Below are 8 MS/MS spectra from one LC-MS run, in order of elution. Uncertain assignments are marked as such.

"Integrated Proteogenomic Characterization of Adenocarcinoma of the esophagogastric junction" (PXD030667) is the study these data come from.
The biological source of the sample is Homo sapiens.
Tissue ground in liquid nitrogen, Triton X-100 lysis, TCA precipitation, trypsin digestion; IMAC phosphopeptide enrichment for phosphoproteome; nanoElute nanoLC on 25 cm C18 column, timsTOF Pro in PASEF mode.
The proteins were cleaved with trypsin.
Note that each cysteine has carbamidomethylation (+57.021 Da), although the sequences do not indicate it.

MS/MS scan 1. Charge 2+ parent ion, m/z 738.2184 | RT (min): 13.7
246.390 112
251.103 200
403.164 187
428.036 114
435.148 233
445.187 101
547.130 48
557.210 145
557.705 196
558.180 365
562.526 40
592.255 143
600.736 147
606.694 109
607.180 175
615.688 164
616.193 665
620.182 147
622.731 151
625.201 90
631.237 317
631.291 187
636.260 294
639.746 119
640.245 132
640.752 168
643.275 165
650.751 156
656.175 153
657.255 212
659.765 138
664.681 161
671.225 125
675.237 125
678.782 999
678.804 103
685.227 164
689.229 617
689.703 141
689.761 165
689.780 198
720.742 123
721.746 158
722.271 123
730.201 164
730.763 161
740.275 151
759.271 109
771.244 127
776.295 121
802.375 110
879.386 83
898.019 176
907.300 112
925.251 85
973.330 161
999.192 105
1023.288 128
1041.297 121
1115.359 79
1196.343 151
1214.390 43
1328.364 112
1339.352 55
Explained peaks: 435.148 is b4, 557.210 is y4, 558.180 is y10-H3PO4++, 607.180 is y10++, 615.688 is y11-H3PO4++, 656.175 is y11-NH3++, 664.681 is y11++, 689.229 is precursor-H3PO4++, 759.271 is y6, 1023.288 is y8-H2O, 1041.297 is y8, 1115.359 is y10-H3PO4, 1328.364 is y11
Matches:
1. FDGDS(ph)DSDSQS(ph)R - toss-up, 45%
2. FDGDS(ph)DSDS(ph)QSR - long shot, 35%
The site of the modification is ambiguous.
Measured neutral mass: 1474.422 Da

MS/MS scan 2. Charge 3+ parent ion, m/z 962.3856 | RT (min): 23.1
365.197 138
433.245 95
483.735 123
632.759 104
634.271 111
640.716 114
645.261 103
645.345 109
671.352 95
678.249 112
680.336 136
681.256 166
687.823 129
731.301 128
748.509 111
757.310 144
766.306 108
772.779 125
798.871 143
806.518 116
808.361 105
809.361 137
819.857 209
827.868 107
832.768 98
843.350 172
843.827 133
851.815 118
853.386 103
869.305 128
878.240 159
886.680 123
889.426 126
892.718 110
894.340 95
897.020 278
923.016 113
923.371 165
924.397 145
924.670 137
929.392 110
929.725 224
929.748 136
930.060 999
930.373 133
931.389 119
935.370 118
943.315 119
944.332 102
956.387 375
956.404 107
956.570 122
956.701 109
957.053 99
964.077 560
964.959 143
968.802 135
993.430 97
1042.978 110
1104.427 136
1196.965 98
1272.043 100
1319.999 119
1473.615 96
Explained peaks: 365.197 is b3, 680.336 is y13++, 808.361 is b7, 929.725 is precursor-H3PO4+++, 956.387 is precursor-H2O+++, 956.701 is precursor-NH3+++
Matches:
1. LHNENAEM(ox)DS(ph)DSSSSGTETDLHGSLR - long shot, 10%
2. LHNENAEM(ox)DSDSSSSGTETDLHGS(ph)LR - long shot, 10%
3. LHNENAEM(ox)DSDSSSSGTET(ph)DLHGSLR - long shot, 10%
4. LHNENAEM(ox)DSDSS(ph)SSGTETDLHGSLR - long shot, 10%
The site of the modification is ambiguous.
Measured neutral mass: 2884.135 Da

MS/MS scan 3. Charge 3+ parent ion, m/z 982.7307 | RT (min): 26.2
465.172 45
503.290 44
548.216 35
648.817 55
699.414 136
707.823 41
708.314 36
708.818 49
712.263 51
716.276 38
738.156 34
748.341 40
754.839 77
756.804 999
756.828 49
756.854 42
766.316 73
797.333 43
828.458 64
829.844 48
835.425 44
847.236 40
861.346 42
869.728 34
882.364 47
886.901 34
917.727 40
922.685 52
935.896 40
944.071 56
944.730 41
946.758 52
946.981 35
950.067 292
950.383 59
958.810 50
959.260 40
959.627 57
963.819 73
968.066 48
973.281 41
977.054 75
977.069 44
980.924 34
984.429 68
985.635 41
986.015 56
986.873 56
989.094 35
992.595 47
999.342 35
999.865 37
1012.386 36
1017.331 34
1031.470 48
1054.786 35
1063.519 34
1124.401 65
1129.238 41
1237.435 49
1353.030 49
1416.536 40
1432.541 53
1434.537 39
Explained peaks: 503.290 is y4, 699.414 is y6, 828.458 is y7, 861.346 is b7, 950.067 is precursor-H3PO4+++, 977.054 is precursor-NH3+++, 1124.401 is b18++
Matches:
1. KDEETEESEYDSEHENS(ph)EPVTNIR - toss-up, 45%
2. KDEETEESEYDS(ph)EHENSEPVTNIR - long shot, 5%
3. KDEETEESEY(ph)DSEHENSEPVTNIR - long shot, 5%
The site of the modification is ambiguous.
Measured neutral mass: 2945.170 Da

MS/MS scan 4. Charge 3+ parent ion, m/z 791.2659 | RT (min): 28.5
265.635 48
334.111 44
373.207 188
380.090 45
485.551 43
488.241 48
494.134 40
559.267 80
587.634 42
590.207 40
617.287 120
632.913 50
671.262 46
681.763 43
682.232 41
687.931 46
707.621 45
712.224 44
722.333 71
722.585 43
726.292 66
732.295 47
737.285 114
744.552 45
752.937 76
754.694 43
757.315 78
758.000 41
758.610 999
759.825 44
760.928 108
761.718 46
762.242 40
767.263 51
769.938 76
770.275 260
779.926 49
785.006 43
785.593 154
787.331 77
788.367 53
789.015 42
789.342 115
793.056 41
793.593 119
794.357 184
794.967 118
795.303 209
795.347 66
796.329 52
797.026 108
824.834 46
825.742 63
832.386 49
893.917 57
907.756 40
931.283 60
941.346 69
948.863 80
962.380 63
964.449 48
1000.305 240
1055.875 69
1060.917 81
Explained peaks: 373.207 is y3, 559.267 is y5, 722.333 is y6, 758.610 is precursor-H3PO4+++, 769.938 is precursor-CH4SO+++, 785.593 is precursor-NH3+++, 825.742 is b13++, 948.863 is y16-H3PO4++, 1000.305 is b16++
Matches:
1. M(ox)DDDSYS(ph)HHS(ph)GLEYADPEK - toss-up, 40%
2. M(ox)DDDS(ph)YSHHS(ph)GLEYADPEK - long shot, 20%
3. M(ox)DDDSY(ph)SHHS(ph)GLEYADPEK - long shot, 10%
4. M(ox)DDDS(ph)YS(ph)HHSGLEYADPEK - long shot, 10%
The site of the modification is ambiguous.
Measured neutral mass: 2370.776 Da

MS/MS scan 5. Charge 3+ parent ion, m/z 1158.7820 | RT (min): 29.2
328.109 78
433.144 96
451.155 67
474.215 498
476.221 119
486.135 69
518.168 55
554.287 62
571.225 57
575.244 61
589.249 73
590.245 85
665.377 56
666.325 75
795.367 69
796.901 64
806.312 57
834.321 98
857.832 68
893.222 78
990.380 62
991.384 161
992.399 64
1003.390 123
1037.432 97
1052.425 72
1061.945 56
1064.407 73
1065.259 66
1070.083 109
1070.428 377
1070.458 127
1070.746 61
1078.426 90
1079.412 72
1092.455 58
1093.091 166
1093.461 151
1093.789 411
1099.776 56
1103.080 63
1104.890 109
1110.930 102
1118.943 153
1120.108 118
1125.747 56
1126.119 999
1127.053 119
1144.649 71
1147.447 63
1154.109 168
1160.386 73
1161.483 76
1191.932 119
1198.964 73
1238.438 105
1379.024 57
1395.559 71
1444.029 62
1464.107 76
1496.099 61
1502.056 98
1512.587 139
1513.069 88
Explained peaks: 433.144 is b4-H2O, 451.155 is b4, 474.215 is y4, 571.225 is y5-H2O, 589.249 is y5, 990.380 is b18++, 991.384 is y9, 1070.083 is y30+++, 1078.426 is y10, 1092.455 is b10, 1104.890 is y20++, 1118.943 is b21++, 1125.747 is y31+++, 1126.119 is precursor-H3PO4+++, 1161.483 is b11-H2O, 1191.932 is y22++, 1198.964 is b22++, 1238.438 is y11, 1379.024 is b26++, 1512.587 is y28++
Matches:
1. VS(ph)PSPSQESLSSSKS(ph)DTDTGVCSGTDEDPDDK - long shot, 15%
2. VS(ph)PSPSQESLSSS(ph)KSDTDTGVCSGTDEDPDDK - long shot, 10%
3. VS(ph)PSPSQESLSSSKSDTDT(ph)GVCSGTDEDPDDK - long shot, 10%
4. VS(ph)PSPSQESLSSSKSDT(ph)DTGVCSGTDEDPDDK - long shot, 10%
The site of the modification is ambiguous.
Measured neutral mass: 3473.324 Da

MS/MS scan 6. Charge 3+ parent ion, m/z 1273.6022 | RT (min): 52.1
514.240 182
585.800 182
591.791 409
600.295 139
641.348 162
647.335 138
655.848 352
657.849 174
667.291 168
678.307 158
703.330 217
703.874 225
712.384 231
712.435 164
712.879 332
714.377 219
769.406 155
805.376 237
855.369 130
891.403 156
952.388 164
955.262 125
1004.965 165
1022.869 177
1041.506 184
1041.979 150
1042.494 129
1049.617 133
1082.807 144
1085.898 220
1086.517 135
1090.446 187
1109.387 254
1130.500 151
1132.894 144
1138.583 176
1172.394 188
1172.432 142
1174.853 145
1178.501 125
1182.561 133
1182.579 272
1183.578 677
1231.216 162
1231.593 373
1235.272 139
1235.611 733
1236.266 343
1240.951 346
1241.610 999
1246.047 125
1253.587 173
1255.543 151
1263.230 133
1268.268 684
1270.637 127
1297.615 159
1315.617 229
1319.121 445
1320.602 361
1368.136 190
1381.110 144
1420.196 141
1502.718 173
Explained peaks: 591.791 is y12++, 647.335 is y13-NH3++, 655.848 is y13++, 703.874 is y14-NH3++, 712.384 is y14++, 712.879 is y14++ isotope, 769.406 is b6, 805.376 is b14-NH3++, 1041.506 is b19-H3PO4++, 1182.579 is y12, 1240.951 is precursor-H3PO4+++, 1246.047 is b22-H2O++, 1253.587 is y24++, 1319.121 is b23++
Matches:
1. KHNLFEDNMALPSESVSS(ph)LTDLKPPTGSNQASPAR - long shot, 15%
2. KHNLFEDNMALPSESVS(ph)SLTDLKPPTGSNQASPAR - long shot, 15%
3. KHNLFEDNMALPSES(ph)VSSLTDLKPPTGSNQASPAR - long shot, 15%
4. KHNLFEDNMALPS(ph)ESVSSLTDLKPPTGSNQASPAR - long shot, 10%
The site of the modification is ambiguous.
Measured neutral mass: 3817.785 Da

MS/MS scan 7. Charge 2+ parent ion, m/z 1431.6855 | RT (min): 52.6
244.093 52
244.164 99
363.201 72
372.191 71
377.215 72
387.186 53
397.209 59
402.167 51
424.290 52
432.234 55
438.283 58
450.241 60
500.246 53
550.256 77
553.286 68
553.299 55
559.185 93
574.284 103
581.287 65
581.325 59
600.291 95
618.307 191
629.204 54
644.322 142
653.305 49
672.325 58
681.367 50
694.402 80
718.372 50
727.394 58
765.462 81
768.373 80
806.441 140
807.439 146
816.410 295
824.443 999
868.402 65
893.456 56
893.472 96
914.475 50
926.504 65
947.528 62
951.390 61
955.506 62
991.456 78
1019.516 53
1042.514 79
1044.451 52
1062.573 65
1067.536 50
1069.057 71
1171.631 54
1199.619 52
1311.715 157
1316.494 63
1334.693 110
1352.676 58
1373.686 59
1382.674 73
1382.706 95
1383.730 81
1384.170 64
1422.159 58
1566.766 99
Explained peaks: 244.164 is y2, 387.186 is int GSLE, 397.209 is int TPTP, 581.287 is int PPGSLE, 581.325 is int PTPTAI, 600.291 is b6-H2O, 618.307 is b6, 727.394 is y7, 806.441 is y8-H2O, 807.439 is y8-NH3, 816.410 is b8, 824.443 is y8, 893.472 is y9-H3PO4, 991.456 is y9, 1019.516 is b21-H3PO4++, 1067.536 is b11-H2O, 1311.715 is b13, 1382.706 is precursor-H3PO4++, 1566.766 is y16-H3PO4
Matches:
1. KADTTTPTPTAILAPGS(ph)PAS(ph)PPGSLEPK - very likely, 90%
Modified residues: phosphorylation on S17 and phosphorylation on S20
Chemical formula: C119H198N30O47P2
Mass error: +2.2 ppm
Species: Homo sapiens
Measured neutral mass: 2861.356 Da

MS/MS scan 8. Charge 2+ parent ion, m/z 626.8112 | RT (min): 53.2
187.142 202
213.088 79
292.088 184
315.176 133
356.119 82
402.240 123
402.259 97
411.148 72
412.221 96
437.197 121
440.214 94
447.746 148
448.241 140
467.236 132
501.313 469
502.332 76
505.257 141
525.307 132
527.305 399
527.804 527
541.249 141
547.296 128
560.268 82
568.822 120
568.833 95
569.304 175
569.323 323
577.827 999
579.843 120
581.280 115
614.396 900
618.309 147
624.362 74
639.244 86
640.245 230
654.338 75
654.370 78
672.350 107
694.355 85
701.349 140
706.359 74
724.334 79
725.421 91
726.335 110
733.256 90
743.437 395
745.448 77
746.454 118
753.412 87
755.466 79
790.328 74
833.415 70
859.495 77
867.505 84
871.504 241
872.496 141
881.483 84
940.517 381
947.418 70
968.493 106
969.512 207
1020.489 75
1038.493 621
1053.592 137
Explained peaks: 187.142 is a2, 402.240 is y3, 412.221 is b4-H3PO4, 501.313 is y4, 527.305 is y9-H3PO4++, 527.804 is y9-H3PO4++ isotope, 577.827 is precursor-H3PO4++, 614.396 is y5, 618.309 is precursor-NH3++, 639.244 is b5, 654.338 is b6-H3PO4, 725.421 is y6-H2O, 743.437 is y6, 753.412 is b7-H3PO4, 871.504 is y7, 940.517 is y8-H3PO4, 947.418 is b8-H2O, 1020.489 is y8-H2O, 1038.493 is y8, 1053.592 is y9-H3PO4
Matches:
1. TLS(ph)QELVNLR - near certain, 99%
Modified residues: phosphorylation on S3
Chemical formula: C50H90N15O20P
Mass error: -11.6 ppm
Species: Homo sapiens
Measured neutral mass: 1251.608 Da